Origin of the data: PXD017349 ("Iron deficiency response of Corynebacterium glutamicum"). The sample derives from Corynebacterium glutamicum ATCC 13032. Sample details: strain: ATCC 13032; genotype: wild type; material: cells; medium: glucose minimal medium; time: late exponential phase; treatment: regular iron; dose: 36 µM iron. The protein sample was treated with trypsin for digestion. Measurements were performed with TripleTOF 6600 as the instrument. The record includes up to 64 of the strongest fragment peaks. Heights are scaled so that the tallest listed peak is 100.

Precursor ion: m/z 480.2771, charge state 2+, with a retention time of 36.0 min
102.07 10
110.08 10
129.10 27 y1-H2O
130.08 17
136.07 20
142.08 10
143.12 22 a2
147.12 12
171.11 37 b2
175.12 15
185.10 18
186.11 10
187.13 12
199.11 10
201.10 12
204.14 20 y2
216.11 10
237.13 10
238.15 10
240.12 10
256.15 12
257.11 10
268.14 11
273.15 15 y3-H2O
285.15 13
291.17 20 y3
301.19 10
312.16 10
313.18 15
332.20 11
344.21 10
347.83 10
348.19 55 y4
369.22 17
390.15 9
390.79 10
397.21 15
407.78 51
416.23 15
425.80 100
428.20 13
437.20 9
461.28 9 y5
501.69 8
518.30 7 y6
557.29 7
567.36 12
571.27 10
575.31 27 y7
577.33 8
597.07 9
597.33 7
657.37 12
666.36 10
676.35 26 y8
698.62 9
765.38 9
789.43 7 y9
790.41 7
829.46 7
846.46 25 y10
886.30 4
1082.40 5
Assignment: IGLTGGIGSGK (0.99)
Theoretical neutral mass: 958.5447 Da | Matched intensity: 31% | Cleavages seen: 9 of 10 | Source protein: Dephospho-CoA kinase (coaE, P58897) | Residues: 4-14 | Species: Corynebacterium glutamicum | Precursor neutral mass: 958.540 Da | Order not fixed by the main ion series: G10-K11